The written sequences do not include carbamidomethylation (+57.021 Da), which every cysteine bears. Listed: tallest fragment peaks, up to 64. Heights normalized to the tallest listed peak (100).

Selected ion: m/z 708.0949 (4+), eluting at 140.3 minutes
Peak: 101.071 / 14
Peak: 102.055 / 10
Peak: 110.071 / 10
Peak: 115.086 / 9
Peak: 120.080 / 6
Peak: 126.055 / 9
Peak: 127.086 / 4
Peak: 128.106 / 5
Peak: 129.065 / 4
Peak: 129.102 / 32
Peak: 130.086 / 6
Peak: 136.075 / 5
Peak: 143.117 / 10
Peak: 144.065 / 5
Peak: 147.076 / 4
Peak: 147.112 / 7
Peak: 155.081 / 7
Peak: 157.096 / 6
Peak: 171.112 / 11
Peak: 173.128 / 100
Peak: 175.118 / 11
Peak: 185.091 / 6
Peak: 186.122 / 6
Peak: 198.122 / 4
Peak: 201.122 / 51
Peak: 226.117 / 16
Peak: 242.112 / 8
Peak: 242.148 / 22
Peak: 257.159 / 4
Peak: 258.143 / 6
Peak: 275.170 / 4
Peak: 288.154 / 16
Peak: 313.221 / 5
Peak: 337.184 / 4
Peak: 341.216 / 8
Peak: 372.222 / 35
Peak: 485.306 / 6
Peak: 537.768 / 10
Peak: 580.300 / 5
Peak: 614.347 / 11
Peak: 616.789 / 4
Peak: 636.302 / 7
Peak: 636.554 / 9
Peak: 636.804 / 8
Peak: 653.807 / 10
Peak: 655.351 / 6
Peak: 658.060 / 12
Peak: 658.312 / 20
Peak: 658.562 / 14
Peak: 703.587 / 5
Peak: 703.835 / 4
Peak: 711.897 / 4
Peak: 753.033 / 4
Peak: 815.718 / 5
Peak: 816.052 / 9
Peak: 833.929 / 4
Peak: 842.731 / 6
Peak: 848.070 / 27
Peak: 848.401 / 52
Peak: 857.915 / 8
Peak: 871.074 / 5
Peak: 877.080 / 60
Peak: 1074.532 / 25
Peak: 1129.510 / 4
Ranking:
* TVSPGMGKDELGSNDKEEQNVEIPQK, 90%
Modified residues: none; Formula: C117H193N33O46S; Precursor error: +0.2 ppm; Bond coverage: 10 of 25
Ions assigned: 173.128: a2 | 877.080: y24+++ | 848.401: y23+++ isotope | 201.122: b2 | 372.222: y3 | 129.102: y1-H2O | 848.070: y23+++ | 658.312: y24++++ isotope | 226.117: int(PQ) | 288.154: b3 | 101.071: imm(Q) | 658.562: y24++++ 2nd isotope | 658.060: y24++++ | 171.112: int(LG) | 614.347: y5 | 102.055: imm(E) | 143.117: int(LG-CO) | 816.052: y22+++ isotope | 636.554: y23++++ isotope | 636.804: y23++++ 2nd isotope | 857.915: y15++ | 242.112: int(SPG) | 147.112: y1 | 636.302: y23++++ | 155.081: int(PG) | 130.086: y1-NH3 | 485.306: y4 | 186.122: int(GK) | 258.143: y2-NH3 | 185.091: int(SP) | 157.096: int(SP-CO) | 815.718: y22+++ | 703.587: prec-H2O++++ | 127.086: int(PG-CO) | 257.159: y2-H2O | 703.835: prec-NH3++++ | 275.170: y2 | 753.033: y20+++ | 198.122: int(PQ-CO)

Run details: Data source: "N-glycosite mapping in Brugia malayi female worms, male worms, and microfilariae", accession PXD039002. Taxonomy: Brugia malayi. Recorded for this sample: material: whole worms; time: adult male; treatment: PNGase F deglycosylation in 18O water; extract: total tryptic peptides (no enrichment). The protein sample was treated with trypsin for digestion. The peptides were measured on Q Exactive.